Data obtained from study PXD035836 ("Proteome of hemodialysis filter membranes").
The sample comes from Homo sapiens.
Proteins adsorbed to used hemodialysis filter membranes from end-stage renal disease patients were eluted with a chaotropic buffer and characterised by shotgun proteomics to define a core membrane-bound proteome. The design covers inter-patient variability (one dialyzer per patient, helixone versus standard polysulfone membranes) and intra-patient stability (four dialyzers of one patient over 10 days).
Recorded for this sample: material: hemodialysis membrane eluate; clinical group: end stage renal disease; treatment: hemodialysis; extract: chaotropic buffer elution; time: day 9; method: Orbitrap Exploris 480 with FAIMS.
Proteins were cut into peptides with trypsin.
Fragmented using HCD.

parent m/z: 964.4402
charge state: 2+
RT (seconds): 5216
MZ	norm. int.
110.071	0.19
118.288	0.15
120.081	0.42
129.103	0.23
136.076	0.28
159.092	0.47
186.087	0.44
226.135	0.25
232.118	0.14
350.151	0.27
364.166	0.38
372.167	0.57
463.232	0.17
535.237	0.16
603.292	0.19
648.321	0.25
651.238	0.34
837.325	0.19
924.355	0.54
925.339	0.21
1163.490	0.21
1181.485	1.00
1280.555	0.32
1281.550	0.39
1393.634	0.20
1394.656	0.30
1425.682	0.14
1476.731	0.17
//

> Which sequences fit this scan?
GQWYLVGTVSWGDDC[Carbamidomethyl]GK 99%

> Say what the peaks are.
129.103 y1-H2O+, 136.076 Y immonium, 159.092 W immonium, 186.087 b2+, 350.151 internal WY, 364.166 y3+, 372.167 b3+, 463.232 internal WYL, 535.237 b4+, 648.321 b5+, 651.238 y6+, 837.325 y7+, 924.355 y8+, 1163.490 y11-H2O+, 1181.485 y11+, 1280.555 y12+, 1281.550 y12+ M+1, 1393.634 y13+

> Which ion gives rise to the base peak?
The ion y11+ gives the peak at m/z 1181.485; it corresponds to the last 11 residues (GTVSWGDDCGK), charge 1+.